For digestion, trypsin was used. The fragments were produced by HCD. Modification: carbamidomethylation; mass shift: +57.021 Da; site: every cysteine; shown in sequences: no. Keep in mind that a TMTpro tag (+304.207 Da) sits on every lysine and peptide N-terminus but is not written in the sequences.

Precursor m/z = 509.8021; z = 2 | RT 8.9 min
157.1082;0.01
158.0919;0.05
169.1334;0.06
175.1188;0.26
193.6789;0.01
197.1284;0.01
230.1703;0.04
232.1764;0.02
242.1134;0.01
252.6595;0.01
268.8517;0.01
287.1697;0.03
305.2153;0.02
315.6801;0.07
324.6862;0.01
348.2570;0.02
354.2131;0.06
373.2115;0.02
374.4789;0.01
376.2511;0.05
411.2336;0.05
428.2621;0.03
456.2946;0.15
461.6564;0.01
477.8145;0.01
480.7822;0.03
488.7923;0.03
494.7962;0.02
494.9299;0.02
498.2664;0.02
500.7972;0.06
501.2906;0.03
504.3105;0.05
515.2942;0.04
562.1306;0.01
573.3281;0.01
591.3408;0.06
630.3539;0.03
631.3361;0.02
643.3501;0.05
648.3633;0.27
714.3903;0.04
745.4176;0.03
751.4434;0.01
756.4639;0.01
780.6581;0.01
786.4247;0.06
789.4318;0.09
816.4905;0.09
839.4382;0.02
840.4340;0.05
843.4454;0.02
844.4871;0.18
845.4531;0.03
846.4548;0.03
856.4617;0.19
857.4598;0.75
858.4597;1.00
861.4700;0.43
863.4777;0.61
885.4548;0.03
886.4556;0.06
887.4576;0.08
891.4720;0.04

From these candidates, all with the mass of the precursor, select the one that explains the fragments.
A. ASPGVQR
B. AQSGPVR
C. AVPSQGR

B fits best.

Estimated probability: 99%
Matched peaks: 175.12 [y1] | 428.26 [y4] | 515.29 [y5] | 643.35 [y6] | 376.25 [b1] | 504.31 [b2] | 591.34 [b3] | 648.36 [b4] | 745.42 [b5] | 844.49 [b6] | 157.11 [y1-H2O] | 158.09 [y1-NH3] | 354.21 [y3-NH3] | 411.23 [y4-NH3] | 498.27 [y5-NH3] | 573.33 [b3-H2O] | 630.35 [b4-H2O] | 631.34 [b4-NH3] | 348.26 [a1] | 816.49 [a6] | 500.80 [parent-H2O(2+)] | 501.29 [parent-NH3(2+)] | 242.11 [internal SGP] | 305.22 [whole tag]